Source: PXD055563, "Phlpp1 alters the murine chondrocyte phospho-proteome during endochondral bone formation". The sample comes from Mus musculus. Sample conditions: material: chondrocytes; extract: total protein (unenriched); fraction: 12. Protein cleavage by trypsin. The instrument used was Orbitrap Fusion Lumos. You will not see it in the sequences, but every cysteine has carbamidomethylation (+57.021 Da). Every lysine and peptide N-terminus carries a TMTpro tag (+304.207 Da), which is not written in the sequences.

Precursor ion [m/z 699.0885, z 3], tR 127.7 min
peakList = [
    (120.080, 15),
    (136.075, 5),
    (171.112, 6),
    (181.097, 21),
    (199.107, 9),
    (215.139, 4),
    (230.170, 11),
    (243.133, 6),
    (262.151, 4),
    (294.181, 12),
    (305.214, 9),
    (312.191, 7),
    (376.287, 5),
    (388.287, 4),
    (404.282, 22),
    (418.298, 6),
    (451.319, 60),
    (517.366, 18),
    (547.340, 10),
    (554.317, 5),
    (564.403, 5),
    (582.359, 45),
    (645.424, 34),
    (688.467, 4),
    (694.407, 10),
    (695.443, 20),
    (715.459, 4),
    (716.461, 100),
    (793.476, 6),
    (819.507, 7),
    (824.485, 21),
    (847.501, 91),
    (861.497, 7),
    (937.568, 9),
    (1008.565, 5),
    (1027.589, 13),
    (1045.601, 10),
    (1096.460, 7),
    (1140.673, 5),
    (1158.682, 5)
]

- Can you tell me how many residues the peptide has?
  13 amino acid residues.

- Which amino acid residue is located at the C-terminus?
  Lysine (K)

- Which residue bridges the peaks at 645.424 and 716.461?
  The gap amounts to 71.037; the matching residue is alanine (A) at residue mass 71.037.

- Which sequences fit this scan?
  {"VIQAMPTLIELMK": "firm"}

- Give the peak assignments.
  int PT-CO (171.112); int PT-H2O (181.097); int PT (199.107); int TL (215.139); int IE (243.133); int PTL-H2O (294.181); whole tag (305.214); int PTL (312.191); a1+ (376.287); b1+ (404.282); y1+ (451.319); b2+ (517.366); int PTLIE (554.317); y2+ (582.359); b3+ (645.424); a4+ (688.467); y3+ (695.443); b4+ (716.461); a5+ (819.507); y4+ (824.485); b5+ (847.501); y5+ (937.568); b7-H2O+ (1027.589); b7+ (1045.601); b8-H2O+ (1140.673); b8+ (1158.682)

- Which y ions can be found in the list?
  y1, y2, y3, y4 and y5.